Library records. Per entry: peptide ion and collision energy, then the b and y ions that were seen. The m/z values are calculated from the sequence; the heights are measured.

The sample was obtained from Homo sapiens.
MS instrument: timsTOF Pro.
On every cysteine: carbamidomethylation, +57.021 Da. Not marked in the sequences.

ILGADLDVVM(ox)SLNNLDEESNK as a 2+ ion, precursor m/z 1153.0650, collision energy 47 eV
• 284.197=58 "b3"
• 348.188=46 "y3"
• 470.261=55 "b5"
• 477.230=59 "y4"
• 606.273=29 "y5"
• 698.372=100 "b7"
• 797.440=29 "b8"
• 896.509=45 "b9"
• 948.427=33 "y8"
• 1043.544=68 "b10"
• 1062.470=42 "y9"
• 1175.554=6 "y10"
• 1508.690=27 "y13"

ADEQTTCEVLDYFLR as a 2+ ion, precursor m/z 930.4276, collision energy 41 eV
• 288.203=92 "y2"
• 316.114=54 "b3"
• 435.271=77 "y3"
• 444.173=64 "b4"
• 545.220=35 "b5"
• 598.335=56 "y4"
• 646.268=48 "b6"
• 713.362=55 "y5"
• 806.299=43 "b7"
• 826.446=100 "y6"
• 925.514=57 "y7"
• 935.341=25 "b8"
• 1034.410=38 "b9"
• 1054.557=51 "y8"
• 1147.494=51 "b10"
• 1214.587=52 "y9"
• 1315.635=89 "y10"
• 1416.683=24 "y11"

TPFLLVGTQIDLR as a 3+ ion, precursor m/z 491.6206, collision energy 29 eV
• 288.203=89 "y2"
• 346.176=84 "b3"
• 403.230=64 "y3"
• 459.260=100 "b4"
• 516.314=60 "y4"
• 572.344=48 "b5"
• 644.373=70 "y5"
• 671.413=88 "b6"
• 745.420=75 "y6"
• 802.442=69 "y7"

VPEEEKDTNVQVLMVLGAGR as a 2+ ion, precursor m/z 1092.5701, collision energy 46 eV
• 455.214=55 "b4"
• 473.283=100 "y5"
• 572.352=89 "y6"
• 703.392=61 "y7"
• 712.351=45 "b6"
• 816.476=75 "y8"
• 827.378=66 "b7"
• 915.544=48 "y9"
• 928.426=52 "b8"
• 1141.537=63 "b10"
• 1142.671=44 "y11"

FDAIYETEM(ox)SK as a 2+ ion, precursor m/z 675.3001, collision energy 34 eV
• 263.103=45 "b2"
• 334.140=70 "b3"
• 381.180=38 "y3"
• 611.271=53 "y5"
• 740.313=45 "y6"
• 840.377=55 "b7"
• 903.376=100 "y7"
• 1016.461=24 "y8"
• 1087.498=38 "y9"
• 1202.525=40 "y10"